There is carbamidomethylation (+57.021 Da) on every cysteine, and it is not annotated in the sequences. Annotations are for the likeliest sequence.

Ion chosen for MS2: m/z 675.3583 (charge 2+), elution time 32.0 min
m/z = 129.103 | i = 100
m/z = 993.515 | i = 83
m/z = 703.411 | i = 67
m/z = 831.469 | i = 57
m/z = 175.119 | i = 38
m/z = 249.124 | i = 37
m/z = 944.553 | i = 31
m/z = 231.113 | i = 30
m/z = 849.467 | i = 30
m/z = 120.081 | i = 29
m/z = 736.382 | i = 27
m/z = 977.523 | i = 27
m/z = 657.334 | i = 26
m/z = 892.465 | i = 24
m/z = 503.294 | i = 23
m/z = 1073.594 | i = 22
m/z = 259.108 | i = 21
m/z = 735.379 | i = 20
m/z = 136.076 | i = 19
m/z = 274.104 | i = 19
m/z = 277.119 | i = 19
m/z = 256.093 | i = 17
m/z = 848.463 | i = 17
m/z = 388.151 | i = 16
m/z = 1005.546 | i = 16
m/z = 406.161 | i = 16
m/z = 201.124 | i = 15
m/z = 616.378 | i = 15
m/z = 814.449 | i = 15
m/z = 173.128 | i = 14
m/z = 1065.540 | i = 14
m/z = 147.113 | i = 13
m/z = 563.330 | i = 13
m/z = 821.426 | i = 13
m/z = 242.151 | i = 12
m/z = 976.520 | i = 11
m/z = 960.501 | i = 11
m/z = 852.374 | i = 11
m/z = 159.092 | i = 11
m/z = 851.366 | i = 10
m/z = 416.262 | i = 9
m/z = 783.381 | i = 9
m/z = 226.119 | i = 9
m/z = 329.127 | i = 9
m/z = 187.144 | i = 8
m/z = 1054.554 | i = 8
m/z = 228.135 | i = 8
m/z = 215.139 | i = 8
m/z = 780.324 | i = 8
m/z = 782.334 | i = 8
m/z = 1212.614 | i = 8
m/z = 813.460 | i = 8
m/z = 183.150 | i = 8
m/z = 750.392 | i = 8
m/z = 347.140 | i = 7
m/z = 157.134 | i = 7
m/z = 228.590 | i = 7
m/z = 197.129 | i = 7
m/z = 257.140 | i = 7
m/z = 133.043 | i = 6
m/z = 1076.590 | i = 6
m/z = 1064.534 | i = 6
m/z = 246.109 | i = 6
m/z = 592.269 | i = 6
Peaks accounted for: y1 +R at 175.119 | y3 +LQ at 416.262 | y4 +S at 503.294 | y5 +L at 616.378 | y6 +S at 703.411 | y7 +Q at 831.469 | y8 +L at 944.553 | y9 +E at 1073.594 | b2 +EF at 277.119 | b3 +E at 406.161 | y7-H2O at 813.460 | y7-NH3 at 814.449 | b2-H2O at 259.108 | b3-H2O at 388.151 | a2 at 249.124 | imm(F) at 120.081
Candidate sequences:
1. EFELQSLSLQR [99%]
Formula: C59H96N16O20
Monoisotopic mass: 1348.6987 Da
Precursor error: +2.5 ppm
Share of listed intensity explained: 35%
Bond coverage: 8 of 10
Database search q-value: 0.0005
Protein: Microtubule cross-linking factor 2 (MTCL2, O94964)
Residues: 874-884
Species: Homo sapiens
Precursor neutral mass: 1348.702 Da
Order taken from the database: E1-F2, L9-Q10

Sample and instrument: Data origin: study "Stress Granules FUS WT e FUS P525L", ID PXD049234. Taxonomy: Homo sapiens. The study characterises the protein content of stress granules in a neural human cell model carrying wild-type FUS or the ALS-linked FUS P525L mutant. Stress granules induced by arsenite were immunoprecipitated through GFP-tagged G3BP1, with beads-only controls, in triplicate. Digestion: trypsin. The fragmentation method was HCD, and the measurements were made on Orbitrap Exploris 480.